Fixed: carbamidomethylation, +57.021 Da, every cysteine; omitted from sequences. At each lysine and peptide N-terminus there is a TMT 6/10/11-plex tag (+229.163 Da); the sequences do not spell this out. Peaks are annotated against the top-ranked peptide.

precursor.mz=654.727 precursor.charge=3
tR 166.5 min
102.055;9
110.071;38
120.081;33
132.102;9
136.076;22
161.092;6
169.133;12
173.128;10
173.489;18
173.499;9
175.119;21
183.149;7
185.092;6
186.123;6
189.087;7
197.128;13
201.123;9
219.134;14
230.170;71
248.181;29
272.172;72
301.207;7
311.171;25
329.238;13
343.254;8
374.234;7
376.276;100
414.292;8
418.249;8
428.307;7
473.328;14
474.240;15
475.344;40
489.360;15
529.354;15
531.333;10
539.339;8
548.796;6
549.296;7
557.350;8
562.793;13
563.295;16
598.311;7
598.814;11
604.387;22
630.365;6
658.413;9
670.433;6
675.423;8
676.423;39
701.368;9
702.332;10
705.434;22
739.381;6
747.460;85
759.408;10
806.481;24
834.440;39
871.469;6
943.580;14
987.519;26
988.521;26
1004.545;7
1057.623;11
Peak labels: y1 at 376.276, y2 at 475.344, y3 at 604.387, y4 at 705.434, y5 at 806.481, b1 at 329.238, b2 at 428.307, b3 at 529.354, b4 at 676.423, b5 at 747.460, b7 at 943.580, b8 at 1057.623, b4-H2O at 658.413, int(PVN) at 311.171, imm E at 102.055, imm F at 120.081, intact tag at 230.170
Possible sequences:
  VVTFAPVNVTTEVK (prob. 99%)
Elemental formula: C85[13C]8H154N18[15N]2O25
Calculated mass: 1961.1603 Da
Intensity explained: 46%
Cleavages seen: 12 of 13
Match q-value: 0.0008
Residues the ladder does not order: P6-V7

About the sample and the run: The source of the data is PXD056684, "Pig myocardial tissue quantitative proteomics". Source species: Sus scrofa domesticus. The protease here was trypsin. Acquisition details: instrument Orbitrap Fusion, fragmentation HCD.